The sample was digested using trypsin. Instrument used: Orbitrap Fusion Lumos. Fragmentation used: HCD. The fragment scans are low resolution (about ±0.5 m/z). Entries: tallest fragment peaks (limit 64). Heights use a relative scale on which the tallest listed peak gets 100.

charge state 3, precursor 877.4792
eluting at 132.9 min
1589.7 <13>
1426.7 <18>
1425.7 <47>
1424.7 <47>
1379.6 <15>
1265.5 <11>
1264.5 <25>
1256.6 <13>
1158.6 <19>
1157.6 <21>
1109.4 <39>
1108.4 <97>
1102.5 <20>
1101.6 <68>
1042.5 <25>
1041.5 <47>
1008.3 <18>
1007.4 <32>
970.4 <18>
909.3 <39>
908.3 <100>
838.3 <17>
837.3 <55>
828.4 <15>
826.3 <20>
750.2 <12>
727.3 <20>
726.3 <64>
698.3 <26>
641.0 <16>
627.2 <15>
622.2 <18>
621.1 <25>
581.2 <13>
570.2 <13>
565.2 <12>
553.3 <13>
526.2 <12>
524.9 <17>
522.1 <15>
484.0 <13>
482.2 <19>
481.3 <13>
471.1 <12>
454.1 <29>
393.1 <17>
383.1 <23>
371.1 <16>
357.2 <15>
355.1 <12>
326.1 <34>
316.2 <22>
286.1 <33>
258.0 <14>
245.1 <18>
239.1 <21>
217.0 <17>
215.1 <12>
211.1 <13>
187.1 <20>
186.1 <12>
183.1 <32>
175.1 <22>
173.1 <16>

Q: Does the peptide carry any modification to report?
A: Yes. Modification list: methylation on E5.

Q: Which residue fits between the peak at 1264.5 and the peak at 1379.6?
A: That is a gap of 115.1, so it matches aspartate (D) (residue mass 115.0).

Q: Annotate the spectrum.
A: y1 (175.1), b3²⁺ (186.1), b2 (258.0), b3 (371.1), y3 (393.1), y4 (522.1), b10²⁺ (570.2), y5 (621.1), b5 (627.2), a6 (698.3), b6 (726.3), b6 13C (727.3), y6 (750.2), y7 (837.3), y7 13C (838.3), y8 (908.3), y8 13C (909.3), b8 (970.4), y9 (1007.4), y9 13C (1008.3), b9 (1041.5), b9 13C (1042.5), y10 (1108.4), y10 13C (1109.4), y12 (1264.5), y12 13C (1265.5), y13 (1379.6), y15 (1589.7)

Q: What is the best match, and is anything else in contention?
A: KEIIE(me)VPFAPLDGVTVASEVEAFR
Match probability: 85%
Other possibilities: none found

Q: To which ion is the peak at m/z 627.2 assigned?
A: m/z 627.2 corresponds to b5, i.e. the first 5 residues (KEIIE), charge 1+.

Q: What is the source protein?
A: Putative major head protein (ORF122, F1D1E5, Vibrio phage), residues 76 to 99.

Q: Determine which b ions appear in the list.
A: b2, b3, b5, b6, b8, b9 and b10.

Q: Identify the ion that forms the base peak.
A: m/z 908.3 is assigned as y8, that is, the last 8 residues (ASEVEAFR), charge 1+.